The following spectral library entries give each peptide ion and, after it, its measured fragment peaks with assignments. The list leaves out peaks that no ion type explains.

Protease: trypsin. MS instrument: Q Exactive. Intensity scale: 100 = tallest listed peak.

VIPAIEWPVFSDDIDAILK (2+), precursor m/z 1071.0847
```text
147.1126 <3> (y1)
157.1338 <2> (int. AI-CO)
159.0917 <3> (Imm-W)
169.0977 <44> (int. PA)
185.1290 <2> (int. AI)
185.1650 <6> (a2)
197.1288 <2> (int. PV)
213.1602 <8> (b2)
229.1194 <2> (int. DI)
243.1340 <3> (int. IE)
260.1978 <4> (y2)
282.1817 <30> (int. IPA)
310.2136 <2> (b3)
381.2515 <10> (b4)
411.2252 <59> (int. PAIE)
429.2116 <2> (int. IEW)
431.2323 <2> (int. PVFS)
444.3184 <8> (y4)
494.3344 <3> (b5)
559.3466 <3> (y5)
597.3041 <30> (int. PAIEW)
623.3794 <8> (b6)
672.4371 <6> (y6)
759.9016 <3> (y13++)
787.4585 <4> (y7)
809.4611 <3> (b7)
965.0129 <10> (y17++)
989.5184 <10> (y9)
1136.6001 <16> (y10)
1235.6577 <4> (y11)
1332.7075 <100> (y12)
1518.7823 <26> (y13)
1629.8143 <4> (y14-H2O)
1647.8444 <17> (y14)
1760.9041 <3> (y15)
```
Confidence: 0.99

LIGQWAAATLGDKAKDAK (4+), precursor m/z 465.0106
```text
129.1031 <72> (y1-H2O)
130.0861 <28> (y1-NH3)
147.1125 <33> (y1)
159.0924 <63> (Imm-W)
199.1816 <98> (a2)
200.1387 <9> (y2-H2O)
201.1240 <7> (y2-NH3)
218.1508 <95> (y2)
226.1187 <10> (int. AAT-H2O)
227.1759 <29> (b2)
244.1297 <22> (int. AAT)
258.1459 <10> (y5-NH3++)
299.1737 <11> (int. IGQ)
322.1895 <12> (y6-NH3++)
333.1785 <9> (y3)
412.2579 <10> (b4)
416.7305 <31> (y8++)
443.2084 <8> (int. GQWA)
473.2743 <35> (y9++)
485.2534 <13> (int. IGQW)
523.7983 <49> (y10++)
550.3137 <9> (y11-H2O++)
559.3174 <70> (y11++)
585.8322 <30> (y12-H2O++)
594.8344 <100> (y12++)
598.3351 <23> (b5)
621.3544 <8> (y13-H2O++)
630.3548 <25> (y13++)
660.4066 <14> (y6)
723.3918 <28> (y14++)
832.4543 <47> (y8)
945.5307 <13> (y9)
```
Confidence: 0.99

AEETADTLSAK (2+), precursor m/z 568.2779
```text
84.0452 <4> (Imm-E-H2O)
84.0819 <12> (Imm-K-NH3)
86.0973 <14> (Imm-L/I)
102.0558 <29> (Imm-E)
129.1031 <37> (y1-H2O)
130.0874 <9> (y1-NH3)
147.1137 <27> (y1)
173.0931 <100> (a2)
183.0788 <2> (b2-H2O)
200.1408 <8> (y2-H2O)
201.0882 <96> (b2)
213.0884 <7> (int. ET-H2O)
218.1520 <8> (y2)
231.0990 <3> (int. ET)
241.0815 <3> (int. EE-H2O)
259.0944 <3> (int. EE)
288.1207 <3> (int. TAD)
305.1826 <23> (y3)
330.1324 <9> (b3)
413.1706 <2> (b4-H2O)
418.2686 <11> (y4)
519.3171 <17> (y5)
634.3433 <28> (y6)
705.3816 <32> (y7)
806.4294 <43> (y8)
917.4625 <19> (y9-H2O)
935.4713 <53> (y9)
```
Confidence: 0.99

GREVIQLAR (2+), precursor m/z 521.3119
```text
72.0817 <19> (Imm-V)
86.0972 <32> (Imm-L/I)
101.0717 <6> (Imm-Q)
102.0560 <5> (Imm-E)
112.0876 <13> (Imm-R-NH3)
158.0928 <16> (y1-NH3)
175.1197 <100> (y1)
197.1043 <36> (b2-NH3)
214.1303 <17> (b2)
229.1314 <17> (y2-NH3)
246.1572 <9> (y2)
315.1794 <5> (a3)
326.1465 <22> (b3-NH3)
342.1998 <7> (b6++)
343.1740 <8> (b3)
359.2413 <11> (y3)
398.7357 <3> (b7++)
425.2134 <11> (b4-NH3)
442.2436 <6> (b4)
470.2732 <4> (y4-NH3)
484.2920 <11> (y8-NH3++)
487.3009 <23> (y4)
492.8015 <5> (y8++)
512.3104 <9> (p-H2O++)
512.8013 <24> (p-NH3++)
555.3252 <12> (b5)
600.3872 <24> (y5)
683.3855 <27> (b6)
699.4534 <25> (y6)
768.4738 <10> (a7)
779.4361 <2> (b7-NH3)
796.4679 <19> (b7)
828.5002 <43> (y7)
839.5133 <17> (a8)
867.5065 <37> (b8)
```
Confidence: 0.99